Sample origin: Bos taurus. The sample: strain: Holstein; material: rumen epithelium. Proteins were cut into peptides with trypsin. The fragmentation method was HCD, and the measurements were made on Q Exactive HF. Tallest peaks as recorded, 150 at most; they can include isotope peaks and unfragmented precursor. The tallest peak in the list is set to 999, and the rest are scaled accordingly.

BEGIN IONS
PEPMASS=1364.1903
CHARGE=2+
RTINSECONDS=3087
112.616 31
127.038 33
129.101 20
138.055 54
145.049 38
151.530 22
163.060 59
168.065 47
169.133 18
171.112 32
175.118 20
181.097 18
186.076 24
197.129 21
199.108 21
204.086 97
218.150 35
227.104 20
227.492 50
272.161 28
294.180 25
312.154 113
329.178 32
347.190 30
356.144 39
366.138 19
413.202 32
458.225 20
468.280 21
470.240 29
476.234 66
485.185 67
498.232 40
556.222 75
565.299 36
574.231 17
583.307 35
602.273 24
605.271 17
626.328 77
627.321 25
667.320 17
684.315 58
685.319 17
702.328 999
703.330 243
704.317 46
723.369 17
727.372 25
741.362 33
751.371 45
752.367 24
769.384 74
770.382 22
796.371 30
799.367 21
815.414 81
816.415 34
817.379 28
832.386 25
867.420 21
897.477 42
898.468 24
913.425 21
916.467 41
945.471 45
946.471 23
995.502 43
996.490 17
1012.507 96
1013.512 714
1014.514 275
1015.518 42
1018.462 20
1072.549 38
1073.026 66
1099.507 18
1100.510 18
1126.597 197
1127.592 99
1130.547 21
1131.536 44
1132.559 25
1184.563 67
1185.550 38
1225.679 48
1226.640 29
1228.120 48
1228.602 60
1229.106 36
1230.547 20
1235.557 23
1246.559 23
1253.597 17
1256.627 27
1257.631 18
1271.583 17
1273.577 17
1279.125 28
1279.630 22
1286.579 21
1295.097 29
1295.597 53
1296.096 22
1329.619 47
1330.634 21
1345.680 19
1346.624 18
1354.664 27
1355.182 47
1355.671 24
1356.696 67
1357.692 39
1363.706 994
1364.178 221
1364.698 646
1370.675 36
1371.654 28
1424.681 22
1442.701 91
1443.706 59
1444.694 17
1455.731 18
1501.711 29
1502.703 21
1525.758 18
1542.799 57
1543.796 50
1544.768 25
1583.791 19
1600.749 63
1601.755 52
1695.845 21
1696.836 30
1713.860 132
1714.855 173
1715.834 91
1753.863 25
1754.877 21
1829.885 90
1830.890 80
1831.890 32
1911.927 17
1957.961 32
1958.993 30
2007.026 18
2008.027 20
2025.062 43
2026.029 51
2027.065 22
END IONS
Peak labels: 218.150 (y2), 347.190 (y3), 476.234 (y4), 605.271 (y5), 702.328 (y6), 1544.768 (y14), 1958.993 (y18), 1073.026 (y19²⁺), 1130.547 (y20²⁺), 1228.602 (y22²⁺), 1279.125 (y23²⁺), 171.112 (b2), 272.161 (b3), 468.280 (b5), 583.307 (b6), 769.384 (b7), 897.477 (b8), 2026.029 (b19), 1013.512 (b19²⁺), 129.101 (y1-H2O), 329.178 (y3-H2O), 458.225 (y4-H2O), 684.315 (y6-H2O), 565.299 (b6-H2O), 751.371 (b7-H2O), 1364.178 (precursor²⁺), 169.133 (internal-PV-CO), 181.097 (internal-TP-H2O), 197.129 (internal-PV), 199.108 (internal-TP), 227.104 (internal-PE), 312.154 (internal-PVD), 356.144 (internal-PEE), 413.202 (internal-TPVD), 485.185 (internal-PEEE), 498.232 (internal-PVDW), 556.222 (internal-PEEEA), 626.328 (internal-PVDWK), 685.319 (y6-H2O isotope), 703.330 (y6 isotope), 752.367 (b7-H2O isotope), 770.382 (b7 isotope), 1229.106 (y22²⁺ isotope), 1279.630 (y23²⁺ isotope)
Best candidate: VATPVDWKNGDSVM[+15.9949]VLPTVPEEEAK (0.90)
Monoisotopic mass: 2726.3473 Da | Intensity explained: 38% | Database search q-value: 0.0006 | Protein match: Peroxiredoxin-6 (A0ABI0P1I9) | Species: Bos taurus | Measured neutral mass: 2726.366 Da